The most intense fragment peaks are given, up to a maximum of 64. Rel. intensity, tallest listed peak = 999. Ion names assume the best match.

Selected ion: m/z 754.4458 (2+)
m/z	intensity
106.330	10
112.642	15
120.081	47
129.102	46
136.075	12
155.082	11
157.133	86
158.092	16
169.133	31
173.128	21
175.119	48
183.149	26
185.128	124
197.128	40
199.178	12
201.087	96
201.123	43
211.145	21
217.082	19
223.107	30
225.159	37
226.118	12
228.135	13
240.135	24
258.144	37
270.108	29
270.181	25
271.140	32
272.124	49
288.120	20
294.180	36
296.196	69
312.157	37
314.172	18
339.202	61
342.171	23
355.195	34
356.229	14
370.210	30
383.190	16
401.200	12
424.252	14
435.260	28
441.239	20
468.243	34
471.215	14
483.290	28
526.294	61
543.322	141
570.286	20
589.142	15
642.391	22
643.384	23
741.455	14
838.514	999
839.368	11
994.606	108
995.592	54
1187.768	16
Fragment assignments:
157.133 a2
158.092 y1-NH3
169.133 int VP-CO
173.128 int SL-CO
175.119 y1
183.149 int PI-CO
185.128 b2
197.128 int VP
201.087 int AE
201.123 int SL
211.145 int PI
217.082 int ES
240.135 int SLG-H2O
258.144 int SLG
270.108 int AES-H2O
270.181 int LGV
288.120 int AES
296.196 int VPV
314.172 b3
383.190 b4-H2O
401.200 b4
526.294 y5-NH3
543.322 y5
642.391 y6
741.455 y7
838.514 y8
994.606 y10
Peptide: LAESLGVPVVPISAR
Posterior probability: 99%
Other contenders: n/a
Modified residues: none
Theoretical neutral mass: 1506.8770 Da
Error: +0.0 ppm
Bond coverage: 9 of 14
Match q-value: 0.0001
Protein: Small GTP-binding domain protein (BG04_422, A0A0B6ADJ6)
Order not fixed by the main ion series: L1-A2, G6-V7, P11-A14

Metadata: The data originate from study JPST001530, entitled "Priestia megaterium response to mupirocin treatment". The sample material stems from Priestia megaterium NBRC 15308 = ATCC 14581. Recorded for this sample: strain: NBRC 15308 (ATCC 14581). Protease for the digest: trypsin. Instrument used: Q Exactive.